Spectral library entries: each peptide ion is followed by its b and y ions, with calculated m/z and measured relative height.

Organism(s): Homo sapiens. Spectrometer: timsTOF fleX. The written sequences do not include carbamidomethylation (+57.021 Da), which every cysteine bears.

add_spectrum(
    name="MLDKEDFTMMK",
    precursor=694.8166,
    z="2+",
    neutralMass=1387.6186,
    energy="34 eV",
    mz=np.array([879.39, 901.38, 980.44, 1029.47, 1111.48, 1144.50]),
    intensity=np.array([5283, 2585, 9999, 4719, 6518, 2247]),
    annotation=["b7+", "y7+", "b8+", "y8+", "b9+", "y9+"]
)

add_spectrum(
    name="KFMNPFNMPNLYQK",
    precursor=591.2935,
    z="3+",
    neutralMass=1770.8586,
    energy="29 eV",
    mz=np.array([762.41, 765.38, 879.42, 893.45, 1007.50, 1010.46]),
    intensity=np.array([3332, 7475, 2121, 3332, 9999, 3737]),
    annotation=["y6+", "b6+", "b7+", "y7+", "y8+", "b8+"]
)

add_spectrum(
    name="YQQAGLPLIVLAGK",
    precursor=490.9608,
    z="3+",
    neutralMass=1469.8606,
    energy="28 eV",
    mz=np.array([810.54, 871.47, 923.63, 980.65, 984.55]),
    intensity=np.array([3200, 8134, 5068, 1466, 9999]),
    annotation=["y8+", "b8+", "y9+", "y10+", "b9+"]
)

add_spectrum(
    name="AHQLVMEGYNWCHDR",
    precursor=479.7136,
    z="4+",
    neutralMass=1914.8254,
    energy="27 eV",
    mz=np.array([515.24, 554.22, 587.24, 745.32, 854.37, 887.36]),
    intensity=np.array([9999, 5112, 1222, 1111, 3667, 1111]),
    annotation=["b9++", "y8++", "y4+", "b12++", "y13++", "y6+"]
)

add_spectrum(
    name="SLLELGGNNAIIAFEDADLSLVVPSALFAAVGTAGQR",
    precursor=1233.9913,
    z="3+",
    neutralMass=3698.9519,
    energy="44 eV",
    mz=np.array([898.46, 969.50, 977.52, 1079.58, 1082.58, 1090.60, 1195.67, 1542.82]),
    intensity=np.array([5350, 4926, 6335, 7461, 3520, 9999, 6476, 1408]),
    annotation=["b9+", "b10+", "y10+", "y22++", "b11+", "y11+", "b12+", "b15+"]
)

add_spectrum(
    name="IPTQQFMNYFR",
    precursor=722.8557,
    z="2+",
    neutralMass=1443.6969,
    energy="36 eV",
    mz=np.array([846.42, 877.40, 1005.46, 1123.52, 1133.52]),
    intensity=np.array([2636, 2339, 9999, 2488, 497]),
    annotation=["b7+", "y6+", "y7+", "b9+", "y8+"]
)

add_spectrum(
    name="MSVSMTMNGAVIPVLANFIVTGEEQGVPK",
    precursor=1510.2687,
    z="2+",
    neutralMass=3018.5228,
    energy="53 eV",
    mz=np.array([939.37, 944.47, 1010.41, 1043.54, 1109.48, 1222.56]),
    intensity=np.array([6738, 2391, 2827, 2391, 7826, 9999]),
    annotation=["b9+", "y9+", "b10+", "y10+", "b11+", "b12+"]
)

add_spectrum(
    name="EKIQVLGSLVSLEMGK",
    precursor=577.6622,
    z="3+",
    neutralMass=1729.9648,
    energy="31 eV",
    mz=np.array([763.40, 855.49, 963.52, 968.58, 1020.54]),
    intensity=np.array([2954, 9999, 2500, 2273, 9315]),
    annotation=["y7+", "b8+", "y9+", "b9+", "y10+"]
)

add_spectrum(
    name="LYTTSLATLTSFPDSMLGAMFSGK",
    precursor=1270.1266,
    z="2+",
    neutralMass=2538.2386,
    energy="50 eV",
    mz=np.array([810.42, 851.45, 964.53, 1028.49, 1065.58, 1240.57]),
    intensity=np.array([6479, 3864, 9999, 2954, 5908, 3977]),
    annotation=["y8+", "b8+", "b9+", "y10+", "b10+", "y12+"]
)

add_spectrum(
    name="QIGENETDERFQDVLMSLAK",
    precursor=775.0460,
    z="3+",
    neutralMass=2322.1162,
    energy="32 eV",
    mz=np.array([772.35, 776.40, 876.49, 887.92, 891.44, 948.46, 1004.54, 1041.49, 1098.04]),
    intensity=np.array([1687, 8193, 1687, 3855, 9999, 5781, 2890, 7470, 4458]),
    annotation=["b7+", "y13++", "y8+", "b15++", "y15++", "y16++", "y9+", "y18++", "y19++"]
)

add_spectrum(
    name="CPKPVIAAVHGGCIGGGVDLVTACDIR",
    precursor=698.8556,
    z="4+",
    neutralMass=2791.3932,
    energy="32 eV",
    mz=np.array([816.41, 831.90, 865.95, 923.46, 928.94, 936.53, 947.50, 980.00, 1029.53, 1062.52, 1073.59]),
    intensity=np.array([5698, 4304, 7216, 9999, 5063, 5317, 3164, 7470, 6327, 1898, 1645]),
    annotation=["b17++", "y16++", "b18++", "b19++", "y18++", "b9+", "y8+", "b20++", "b21++", "y9+", "b10+"]
)

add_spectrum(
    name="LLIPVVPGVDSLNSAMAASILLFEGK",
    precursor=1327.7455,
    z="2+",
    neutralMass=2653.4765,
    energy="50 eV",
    mz=np.array([888.59, 977.57, 1003.62, 1048.60, 1203.73]),
    intensity=np.array([9999, 5834, 4665, 1999, 5668]),
    annotation=["b9+", "y9+", "b10+", "y10+", "b12+"]
)

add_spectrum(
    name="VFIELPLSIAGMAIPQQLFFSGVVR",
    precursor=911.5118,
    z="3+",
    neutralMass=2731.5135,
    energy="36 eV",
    mz=np.array([811.45, 860.96, 924.53, 1012.61, 1017.56, 1052.59, 1066.09, 1083.64, 1140.67, 1277.70, 1342.74, 1461.82]),
    intensity=np.array([1506, 7123, 6850, 1644, 6713, 1369, 9315, 1506, 9999, 8905, 3835, 1506]),
    annotation=["y7+", "y16++", "y8+", "b9+", "y19++", "y9+", "y20++", "b10+", "b11+", "y11+", "b13+", "y13+"]
)

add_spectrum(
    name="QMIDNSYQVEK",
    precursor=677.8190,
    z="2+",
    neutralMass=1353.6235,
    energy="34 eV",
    mz=np.array([867.42, 980.41, 982.45, 1079.48, 1095.53]),
    intensity=np.array([8998, 3625, 9501, 5873, 9999]),
    annotation=["y7+", "b8+", "y8+", "b9+", "y9+"]
)